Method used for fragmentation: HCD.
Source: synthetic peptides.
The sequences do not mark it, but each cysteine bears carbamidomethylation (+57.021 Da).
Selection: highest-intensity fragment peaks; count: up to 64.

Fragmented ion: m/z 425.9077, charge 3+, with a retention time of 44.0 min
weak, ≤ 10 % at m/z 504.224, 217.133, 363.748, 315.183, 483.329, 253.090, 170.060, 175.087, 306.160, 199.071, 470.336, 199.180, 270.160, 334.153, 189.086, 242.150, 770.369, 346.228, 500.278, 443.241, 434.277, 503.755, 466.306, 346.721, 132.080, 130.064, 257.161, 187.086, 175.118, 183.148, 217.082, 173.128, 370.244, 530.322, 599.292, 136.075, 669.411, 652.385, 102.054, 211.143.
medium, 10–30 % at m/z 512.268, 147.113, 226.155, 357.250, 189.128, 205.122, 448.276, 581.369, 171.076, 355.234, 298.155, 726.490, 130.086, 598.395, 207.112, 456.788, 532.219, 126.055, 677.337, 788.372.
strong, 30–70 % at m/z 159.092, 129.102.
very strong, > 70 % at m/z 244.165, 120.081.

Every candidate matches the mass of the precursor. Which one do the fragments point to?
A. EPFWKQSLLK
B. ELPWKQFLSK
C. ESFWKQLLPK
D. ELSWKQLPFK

C. Ion matches (b and y): 1 for A, 1 for B, 10 for C and 2 for D.

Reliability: very high, 99%
Explained peaks: 147.113 [y1 +K], 244.165 [y2 +P], 357.250 [y3 +L], 470.336 [y4 +L], 598.395 [y5 +Q], 726.490 [y6 +K], 363.748 [y6++], 456.788 [y7++ +W], 530.322 [y8++ +F], 217.082 [b2 +ES], 129.102 [y1-H2O], 130.086 [y1-NH3], 226.155 [y2-H2O], 581.369 [y5-NH3], 355.234 [y6-NH3++], 448.276 [y7-NH3++], 199.071 [b2-H2O], 532.219 [b4-H2O], 788.372 [b6-H2O], 102.054 [a1], 189.086 [a2], 183.148 [internal-LP-CO], 211.143 [internal-LP], 242.150 [internal-QL], 257.161 [internal-KQ], 306.160 [internal-FW-CO], 315.183 [internal-WK], 334.153 [internal-FW], 370.244 [internal-KQL], 443.241 [internal-WKQ], 483.329 [internal-KQLL], 120.081 [imm F], 159.092 [imm W]